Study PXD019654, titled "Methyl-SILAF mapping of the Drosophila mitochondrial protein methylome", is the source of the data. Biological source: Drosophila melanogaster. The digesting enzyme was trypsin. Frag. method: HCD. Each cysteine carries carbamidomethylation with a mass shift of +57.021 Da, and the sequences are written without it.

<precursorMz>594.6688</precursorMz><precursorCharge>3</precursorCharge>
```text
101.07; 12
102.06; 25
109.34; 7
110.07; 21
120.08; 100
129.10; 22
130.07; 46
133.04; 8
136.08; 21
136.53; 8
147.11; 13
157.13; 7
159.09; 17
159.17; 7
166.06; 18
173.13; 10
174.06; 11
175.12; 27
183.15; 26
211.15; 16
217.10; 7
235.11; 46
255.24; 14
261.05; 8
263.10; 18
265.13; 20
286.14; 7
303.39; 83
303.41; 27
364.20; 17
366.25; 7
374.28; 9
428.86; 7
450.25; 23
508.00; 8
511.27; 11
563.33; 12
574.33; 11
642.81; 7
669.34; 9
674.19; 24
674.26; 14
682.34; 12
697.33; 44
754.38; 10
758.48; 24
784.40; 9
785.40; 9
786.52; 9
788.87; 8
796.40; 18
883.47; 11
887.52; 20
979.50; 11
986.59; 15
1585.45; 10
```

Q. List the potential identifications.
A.
#1 (+27.99)-HVVFGEVVEGLDVVKK, 85%

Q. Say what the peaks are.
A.
| m/z | ion |
|---|---|
| 102.06 | immonium E |
| 110.07 | immonium H |
| 120.08 | immonium F |
| 129.10 | y1-H2O |
| 147.11 | y1 |
| 166.06 | b1 |
| 265.13 | b2 |
| 286.14 | int(GEV) |
| 364.20 | b3 |
| 374.28 | y3 |
| 511.27 | b4 |
| 669.34 | a6 |
| 697.33 | b6 |
| 758.48 | y7 |
| 796.40 | b7 |
| 887.52 | y8 |
| 986.59 | y9 |

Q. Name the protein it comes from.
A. Peptidyl-prolyl cis-trans isomerase (Cyp1, P25007), residues 189 to 204 (other genes whose proteins hold it: 1).

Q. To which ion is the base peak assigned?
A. That peak, m/z 120.08, is immonium F: the immonium ion of phenylalanine.